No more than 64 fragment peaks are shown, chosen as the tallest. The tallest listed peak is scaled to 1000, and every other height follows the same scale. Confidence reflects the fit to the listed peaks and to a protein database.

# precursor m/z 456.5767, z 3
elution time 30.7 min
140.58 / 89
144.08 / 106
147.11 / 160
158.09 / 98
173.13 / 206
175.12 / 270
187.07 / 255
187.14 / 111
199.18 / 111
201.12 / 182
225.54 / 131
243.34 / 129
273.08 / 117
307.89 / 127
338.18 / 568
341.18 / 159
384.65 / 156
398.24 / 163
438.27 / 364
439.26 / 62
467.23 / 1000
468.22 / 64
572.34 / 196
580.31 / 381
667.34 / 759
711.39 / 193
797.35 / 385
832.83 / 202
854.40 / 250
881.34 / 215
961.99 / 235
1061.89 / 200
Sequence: KLSSVGESIEYR
Posterior probability: 99%
Monoisotopic mass: 1366.7092 Da
Error: -0.7 ppm
Matched intensity: 50%
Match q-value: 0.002
Species: Arabidopsis thaliana
Order not shown by the fragments: K1-G6
Annotation: 158.09 [y1-NH3+] | 173.13 [internal LS-CO] | 175.12 [y1+] | 201.12 [internal LS] | 338.18 [y2+] | 398.24 [b4-H2O+] | 467.23 [y3+] | 572.34 [b6+] | 580.31 [y4+] | 667.34 [y5+]

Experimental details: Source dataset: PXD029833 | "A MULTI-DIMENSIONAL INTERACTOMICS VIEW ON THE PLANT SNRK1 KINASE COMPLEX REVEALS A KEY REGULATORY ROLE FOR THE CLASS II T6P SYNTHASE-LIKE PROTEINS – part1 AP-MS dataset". In terms of species, the sample is from Arabidopsis thaliana. Proteolytic enzyme: trypsin.